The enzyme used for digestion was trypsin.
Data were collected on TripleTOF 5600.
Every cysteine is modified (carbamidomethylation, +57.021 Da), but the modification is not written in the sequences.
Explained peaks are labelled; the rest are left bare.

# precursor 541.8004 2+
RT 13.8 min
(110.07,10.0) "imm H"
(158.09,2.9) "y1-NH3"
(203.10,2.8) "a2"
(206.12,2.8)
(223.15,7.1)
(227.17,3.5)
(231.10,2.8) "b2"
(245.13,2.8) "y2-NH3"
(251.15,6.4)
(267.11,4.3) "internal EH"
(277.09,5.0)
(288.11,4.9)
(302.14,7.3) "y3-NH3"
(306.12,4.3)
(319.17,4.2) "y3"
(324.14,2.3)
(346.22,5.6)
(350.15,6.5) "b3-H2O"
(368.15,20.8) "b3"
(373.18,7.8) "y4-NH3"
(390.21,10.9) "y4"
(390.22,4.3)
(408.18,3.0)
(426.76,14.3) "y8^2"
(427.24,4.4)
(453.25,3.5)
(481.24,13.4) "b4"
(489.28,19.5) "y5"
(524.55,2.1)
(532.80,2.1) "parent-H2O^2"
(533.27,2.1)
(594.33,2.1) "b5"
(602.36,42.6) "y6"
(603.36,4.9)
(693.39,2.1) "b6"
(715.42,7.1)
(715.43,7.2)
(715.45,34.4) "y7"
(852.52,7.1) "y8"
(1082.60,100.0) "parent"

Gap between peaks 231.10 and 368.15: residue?
Observed difference: 137.05. Matching residue: histidine (H). Residue mass: 137.06.

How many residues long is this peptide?
Peptide length = 10 residues.

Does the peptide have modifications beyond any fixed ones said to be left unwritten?
None to report.

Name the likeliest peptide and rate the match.
TEHLLVAGSR (99%)

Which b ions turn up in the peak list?
b2, b3, b4, b5 and b6.

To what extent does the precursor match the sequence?
The expected m/z is 541.8013, making the error -1.6 ppm.

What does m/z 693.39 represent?
The m/z 693.39 peak is b6, meaning the first 6 residues (TEHLLV), charge 1+.

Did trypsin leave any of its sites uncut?
No site was missed.